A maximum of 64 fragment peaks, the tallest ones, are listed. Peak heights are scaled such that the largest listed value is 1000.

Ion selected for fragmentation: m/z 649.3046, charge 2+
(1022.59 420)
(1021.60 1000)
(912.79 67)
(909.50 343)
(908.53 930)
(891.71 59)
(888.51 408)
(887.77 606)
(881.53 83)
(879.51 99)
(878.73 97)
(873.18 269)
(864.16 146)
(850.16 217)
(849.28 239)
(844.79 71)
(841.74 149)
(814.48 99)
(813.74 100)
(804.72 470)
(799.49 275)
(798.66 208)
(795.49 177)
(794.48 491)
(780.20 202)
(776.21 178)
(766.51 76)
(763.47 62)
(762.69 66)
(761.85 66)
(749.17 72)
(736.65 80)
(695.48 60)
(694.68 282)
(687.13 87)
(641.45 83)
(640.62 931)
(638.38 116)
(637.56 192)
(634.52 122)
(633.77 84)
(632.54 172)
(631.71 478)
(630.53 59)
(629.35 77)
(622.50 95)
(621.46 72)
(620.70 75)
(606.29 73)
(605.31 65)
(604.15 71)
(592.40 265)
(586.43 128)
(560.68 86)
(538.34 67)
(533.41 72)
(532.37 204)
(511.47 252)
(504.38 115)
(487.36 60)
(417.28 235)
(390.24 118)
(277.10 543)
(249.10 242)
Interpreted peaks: 417.28 (y(3)), 532.37 (y(4)), 794.48 (y(6)), 908.53 (y(7)), 1021.60 (y(8)), 511.47 (y(8)^2), 277.10 (b(2)), 390.24 (b(3)), 504.38 (b(4)), 766.51 (b(6)), 881.53 (b(7)), 629.35 (y(5)-H2O), 487.36 (b(4)-NH3), 640.62 (parent-H2O^2), 533.41 (y(4) M+1), 795.49 (y(6) M+1), 909.50 (y(7) M+1), 1022.59 (y(8) M+1)
Plausible peptides:
1. FEINFDDIER (confident)
PTMs: none | Elemental formula: C58H84N14O20 | Protein match: Uncharacterized protein (CD630_27160, Q183F1) | Species: Clostridioides difficile

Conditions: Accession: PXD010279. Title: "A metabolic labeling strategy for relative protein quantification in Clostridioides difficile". This sample is of Clostridioides difficile 630 origin. Peptides were produced with trypsin as the protease. The spectra come from LTQ Orbitrap Velos, and fragmentation was by CID. Expect fragment mass errors of up to 0.5 m/z.